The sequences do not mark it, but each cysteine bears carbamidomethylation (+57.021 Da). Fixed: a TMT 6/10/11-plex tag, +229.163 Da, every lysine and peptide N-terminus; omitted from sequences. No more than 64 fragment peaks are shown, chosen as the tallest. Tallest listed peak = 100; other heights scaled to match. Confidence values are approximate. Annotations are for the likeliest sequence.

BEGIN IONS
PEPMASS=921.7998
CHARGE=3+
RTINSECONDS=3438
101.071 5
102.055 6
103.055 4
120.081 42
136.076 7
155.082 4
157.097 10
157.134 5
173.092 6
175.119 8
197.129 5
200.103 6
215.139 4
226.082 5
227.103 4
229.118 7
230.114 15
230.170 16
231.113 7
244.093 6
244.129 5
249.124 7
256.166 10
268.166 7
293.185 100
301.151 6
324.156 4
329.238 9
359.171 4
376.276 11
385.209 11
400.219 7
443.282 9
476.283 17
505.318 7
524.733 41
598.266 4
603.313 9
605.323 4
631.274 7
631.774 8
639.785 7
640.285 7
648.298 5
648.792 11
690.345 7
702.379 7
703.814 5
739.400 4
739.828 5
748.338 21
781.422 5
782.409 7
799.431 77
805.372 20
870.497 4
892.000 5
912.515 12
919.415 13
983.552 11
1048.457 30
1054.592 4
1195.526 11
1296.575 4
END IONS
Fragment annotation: [(101.071, "Q immonium"), (102.055, "E immonium"), (120.081, "F immonium"), (155.082, "internal TA-H2O"), (173.092, "internal TA"), (175.119, "y1"), (197.129, "internal LT-H2O"), (200.103, "internal QA"), (215.139, "internal LT"), (226.082, "internal NE-H2O"), (227.103, "internal PE"), (230.114, "internal TQ"), (230.170, "intact tag"), (231.113, "internal FT-H2O"), (244.093, "internal NE"), (244.129, "internal TAA"), (249.124, "internal FT"), (256.166, "internal AAI"), (301.151, "internal TQA"), (324.156, "internal PPE"), (329.238, "b1"), (400.219, "y7++"), (443.282, "b2"), (476.283, "y4"), (603.313, "b3"), (605.323, "y5"), (690.345, "b4"), (702.379, "y6"), (781.422, "y7-H2O"), (782.409, "y7-NH3"), (799.431, "y7"), (805.372, "b5"), (912.515, "y8"), (919.415, "b6"), (983.552, "y9"), (1048.457, "b7"), (1054.592, "y10"), (1195.526, "b8"), (1296.575, "b9")]
Putative peptide: VNCSDNEFTQALTAAIPPESLTR (prob. 0.99)
Chemical formula: C115[13C]4H192N31[15N]O41S
Error: +1.0 ppm
Share of listed intensity explained: 58%
Source protein: MICOS complex subunit Mic60 (Immt, Q8CAQ8)
Position in protein: 600-622

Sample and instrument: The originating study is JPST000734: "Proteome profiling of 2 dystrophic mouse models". The sample originates from Mus musculus. Sample details: strain: C57BL/6 background; material: tibialis anterior muscle; health: mixed: healthy and Duchenne muscular dystrophy models; multiplexed genotypes: wild type, mdx, mdx52 (3 mice each); fraction: IEF fraction 23. The proteins were cleaved with trypsin. Peptides were fragmented with HCD and the spectra were recorded on Q Exactive.